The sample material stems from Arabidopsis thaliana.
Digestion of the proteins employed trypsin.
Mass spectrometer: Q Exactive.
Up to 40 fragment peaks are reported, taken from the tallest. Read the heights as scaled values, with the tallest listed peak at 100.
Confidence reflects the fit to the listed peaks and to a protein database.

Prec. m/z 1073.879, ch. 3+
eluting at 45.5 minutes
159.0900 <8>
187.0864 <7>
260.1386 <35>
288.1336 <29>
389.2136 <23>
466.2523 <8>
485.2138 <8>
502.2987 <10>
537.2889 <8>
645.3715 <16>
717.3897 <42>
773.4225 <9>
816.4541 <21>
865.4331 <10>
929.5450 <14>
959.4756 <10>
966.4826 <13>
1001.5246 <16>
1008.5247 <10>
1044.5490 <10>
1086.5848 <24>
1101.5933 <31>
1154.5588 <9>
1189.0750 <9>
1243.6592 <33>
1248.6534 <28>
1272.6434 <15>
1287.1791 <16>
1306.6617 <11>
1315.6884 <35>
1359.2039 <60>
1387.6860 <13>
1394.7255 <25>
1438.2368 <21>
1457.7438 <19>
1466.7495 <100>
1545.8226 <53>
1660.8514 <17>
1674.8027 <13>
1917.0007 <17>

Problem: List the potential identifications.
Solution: TWGSASGSGSGIGIVNKDPSLFGDLVGSAIGQGK
Conf.: confident, 99%
Competing matches: none close

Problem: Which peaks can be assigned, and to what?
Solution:
159.0900	Imm-W
260.1386	a2
288.1336	b2
389.2136	y4
485.2138	b5-H2O
502.2987	y5
717.3897	y8
773.4225	y16++
816.4541	y9
929.5450	y10
1001.5246	y20++
1086.5848	y22++
1101.5933	y12
1243.6592	y26++
1248.6534	y13
1287.1791	y27++
1315.6884	y28++
1359.2039	y29++
1394.7255	y30++
1438.2368	y31++
1457.7438	y32-H2O++
1466.7495	y32++
1545.8226	y16
1660.8514	y17
1674.8027	b18

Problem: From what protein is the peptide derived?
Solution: Tetratricopeptide repeat (TPR)-like superfamily protein (At3g16760, A0A654F7W2), residues 88 to 121; number of other genes with the same peptide: 3.